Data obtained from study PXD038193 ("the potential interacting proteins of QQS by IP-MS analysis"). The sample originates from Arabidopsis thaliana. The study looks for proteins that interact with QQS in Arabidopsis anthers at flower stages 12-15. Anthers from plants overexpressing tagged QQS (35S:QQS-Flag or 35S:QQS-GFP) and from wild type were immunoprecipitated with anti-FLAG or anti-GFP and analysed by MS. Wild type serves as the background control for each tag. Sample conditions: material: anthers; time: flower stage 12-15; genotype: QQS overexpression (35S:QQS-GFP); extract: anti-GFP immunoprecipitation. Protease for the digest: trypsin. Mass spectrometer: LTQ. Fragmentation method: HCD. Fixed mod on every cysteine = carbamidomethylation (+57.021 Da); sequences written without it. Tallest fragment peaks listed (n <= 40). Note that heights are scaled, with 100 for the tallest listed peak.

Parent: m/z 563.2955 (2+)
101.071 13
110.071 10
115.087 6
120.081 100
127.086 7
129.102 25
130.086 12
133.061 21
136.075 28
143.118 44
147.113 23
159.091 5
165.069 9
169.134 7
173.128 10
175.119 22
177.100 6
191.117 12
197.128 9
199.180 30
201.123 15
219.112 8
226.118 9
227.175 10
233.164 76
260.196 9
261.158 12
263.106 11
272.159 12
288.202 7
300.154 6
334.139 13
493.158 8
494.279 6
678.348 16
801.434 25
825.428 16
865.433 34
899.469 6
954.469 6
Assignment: FISM[Oxidation]EEIIK
Confidence: 90%
Modifications: oxidation on M4 | Formula: C51H84N10O16S | Theoretical neutral mass: 1124.5787 Da | Neutral mass: 1124.576 Da
Interpreted peaks: [(147.11, "y1+"), (260.20, "y2+"), (865.43, "y7+"), (261.16, "b2+"), (129.10, "y1-H2O+"), (130.09, "y1-NH3+"), (801.43, "y7-CH4SO+"), (233.16, "a2+"), (493.16, "internal SM[Oxidation]EE"), (120.08, "Imm-F")]